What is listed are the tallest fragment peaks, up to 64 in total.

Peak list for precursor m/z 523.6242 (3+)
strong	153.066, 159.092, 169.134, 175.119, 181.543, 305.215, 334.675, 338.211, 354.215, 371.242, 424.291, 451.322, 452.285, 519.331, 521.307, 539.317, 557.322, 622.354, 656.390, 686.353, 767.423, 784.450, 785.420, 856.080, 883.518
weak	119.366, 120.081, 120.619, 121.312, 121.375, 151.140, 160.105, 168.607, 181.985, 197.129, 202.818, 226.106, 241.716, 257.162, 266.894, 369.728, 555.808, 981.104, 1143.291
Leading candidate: (tmtpro)-FSM(ox)VQVWPVR, very strong
Modified residues: a TMTpro tag on the N-terminus and oxidation on M3 | Formula: C67[13C]7H114N16[15N]2O17S | Precursor error: +0.1 ppm | Bonds covered: 8 of 9 | Order not shown by the fragments: P8-V9
Marked peaks: {"y1": 175.119, "y3": 371.242, "y4": 557.322, "y5": 656.390, "y6": 784.450, "y7": 883.518, "b1": 452.285, "b2": 539.317, "b3": 686.353, "b4": 785.420, "y2-NH3": 257.162, "y3-NH3": 354.215, "b2-H2O": 521.307, "b3-CH4SO": 622.354, "a1": 424.291, "PV-CO internal": 169.134, "PV internal": 197.129, "immonium F": 120.081, "immonium W": 159.092, "tag ion": 305.215}

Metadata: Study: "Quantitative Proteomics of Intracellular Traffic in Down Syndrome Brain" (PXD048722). Derived from Mus musculus. The study asks whether chronic fluoxetine treatment in young adulthood changes the synaptic proteome of the cerebral cortex in the Ts65Dn Down syndrome mouse model compared with euploid littermates. Male trisomic and euploid mice received fluoxetine or water from 28 to 88 days of age (4 per group), and synaptic fractions were compared by multiplexed quantitative proteomics. Experimental condition: strain: Ts65Dn x B6C3F1 offspring; material: cerebral cortex synaptic fraction; extract: Triton-insoluble synaptic fraction. Proteins were subjected to digestion with trypsin. Recorded on Orbitrap Fusion.